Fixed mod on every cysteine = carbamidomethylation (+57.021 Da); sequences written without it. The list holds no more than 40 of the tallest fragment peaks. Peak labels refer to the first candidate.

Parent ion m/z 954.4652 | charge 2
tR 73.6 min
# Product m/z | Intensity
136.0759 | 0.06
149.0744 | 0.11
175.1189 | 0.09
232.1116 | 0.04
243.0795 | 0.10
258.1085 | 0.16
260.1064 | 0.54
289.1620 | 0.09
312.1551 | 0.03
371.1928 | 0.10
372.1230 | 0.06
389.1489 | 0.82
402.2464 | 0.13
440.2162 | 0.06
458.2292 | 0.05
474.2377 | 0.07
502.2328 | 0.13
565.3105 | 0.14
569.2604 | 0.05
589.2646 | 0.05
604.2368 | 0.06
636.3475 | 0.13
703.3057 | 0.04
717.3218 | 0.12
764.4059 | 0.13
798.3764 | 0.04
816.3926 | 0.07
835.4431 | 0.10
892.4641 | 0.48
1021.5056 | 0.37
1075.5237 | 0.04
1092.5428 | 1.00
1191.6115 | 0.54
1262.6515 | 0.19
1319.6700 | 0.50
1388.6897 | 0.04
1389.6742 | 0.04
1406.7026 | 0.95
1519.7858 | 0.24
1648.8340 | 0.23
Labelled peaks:
175.12  y1 +R
289.16  y2 +N
402.25  y3 +L
565.31  y4 +Y
636.35  y5 +A
764.41  y6 +Q
835.44  y7 +A
892.46  y8 +G
1021.51  y9 +E
1092.54  y10 +A
1191.61  y11 +V
1262.65  y12 +A
1319.67  y13 +G
1406.70  y14 +S
1519.79  y15 +I
1648.83  y16 +E
260.11  b2 +MQ
389.15  b3 +E
502.23  b4 +I
589.26  b5 +S
717.32  b7 +GA
816.39  b8 +V
1075.52  y10-NH3
1388.69  y14-H2O
1389.67  y14-NH3
243.08  b2-NH3
372.12  b3-NH3
798.38  b8-H2O
232.11  a2
474.24  a4
258.11  int. QE
371.19  int. QEI
136.08  Y immonium
Assignment: MQEISGAVAEGAQAYLNR
Estimated confidence: 99%
Could also be: none
Matched intensity: 95%; Backbone bonds with an ion: 16 of 17; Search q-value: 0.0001; Measured neutral mass: 1906.916 Da

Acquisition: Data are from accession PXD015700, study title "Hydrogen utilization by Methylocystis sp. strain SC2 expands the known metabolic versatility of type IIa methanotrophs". Taxonomy: Methylocystis hydrogenophila. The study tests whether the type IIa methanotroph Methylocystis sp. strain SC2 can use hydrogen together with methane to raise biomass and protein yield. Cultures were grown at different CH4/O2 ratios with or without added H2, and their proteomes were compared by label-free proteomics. Sample conditions: strain: SC2; material: cells. Protease: trypsin. The instrument used was Q Exactive.